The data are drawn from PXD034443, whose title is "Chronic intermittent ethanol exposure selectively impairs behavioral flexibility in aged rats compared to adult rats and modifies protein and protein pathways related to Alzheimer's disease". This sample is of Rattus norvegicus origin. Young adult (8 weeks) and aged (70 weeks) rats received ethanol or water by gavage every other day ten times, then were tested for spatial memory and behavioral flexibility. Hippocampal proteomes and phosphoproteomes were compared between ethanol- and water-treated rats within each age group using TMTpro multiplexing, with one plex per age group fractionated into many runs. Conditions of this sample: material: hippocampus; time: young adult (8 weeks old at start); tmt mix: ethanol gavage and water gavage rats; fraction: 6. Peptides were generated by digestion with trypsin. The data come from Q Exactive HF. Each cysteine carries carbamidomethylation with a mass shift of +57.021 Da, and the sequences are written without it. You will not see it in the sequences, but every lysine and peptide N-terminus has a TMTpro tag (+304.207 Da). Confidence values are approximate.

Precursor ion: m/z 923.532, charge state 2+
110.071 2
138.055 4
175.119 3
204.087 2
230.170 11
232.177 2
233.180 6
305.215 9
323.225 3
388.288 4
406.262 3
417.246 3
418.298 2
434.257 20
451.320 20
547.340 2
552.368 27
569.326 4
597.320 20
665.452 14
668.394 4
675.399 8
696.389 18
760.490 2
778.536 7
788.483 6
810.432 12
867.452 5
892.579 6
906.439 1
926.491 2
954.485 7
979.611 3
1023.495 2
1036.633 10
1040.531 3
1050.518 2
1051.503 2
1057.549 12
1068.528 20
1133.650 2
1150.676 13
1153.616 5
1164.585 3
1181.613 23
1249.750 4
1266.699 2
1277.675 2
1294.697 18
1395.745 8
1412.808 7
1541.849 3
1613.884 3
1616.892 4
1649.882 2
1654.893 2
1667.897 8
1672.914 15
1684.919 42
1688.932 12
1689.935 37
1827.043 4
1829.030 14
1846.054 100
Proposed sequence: EYVNGSNLITK (prob. 99%)
Modifications: only the fixed ones
Calculated monoisotopic mass: 1845.0493 Da
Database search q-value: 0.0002
Protein match: SLIT-ROBO Rho GTPase activating protein 3 (Srgap3, A0A8I6GHT9)
Location: 445-455
Species: Rattus norvegicus
Precursor neutral mass: 1845.049 Da
Order not fixed by the main ion series: none
Explained peaks: 451.320 is y1, 552.368 is y2, 665.452 is y3, 778.536 is y4, 892.579 is y5, 979.611 is y6, 1036.633 is y7, 1150.676 is y8, 1249.750 is y9, 1412.808 is y10, 434.257 is b1, 597.320 is b2, 696.389 is b3, 810.432 is b4, 867.452 is b5, 954.485 is b6, 1068.528 is b7, 1181.613 is b8, 1294.697 is b9, 1395.745 is b10, 1133.650 is y8-NH3, 1050.518 is b7-H2O, 1051.503 is b7-NH3, 1164.585 is b8-NH3, 1277.675 is b9-NH3, 406.262 is a1, 569.326 is a2, 668.394 is a3, 926.491 is a6, 1040.531 is a7, 1153.616 is a8, 1266.699 is a9, 1846.054 is precursor, 305.215 is cleaved tag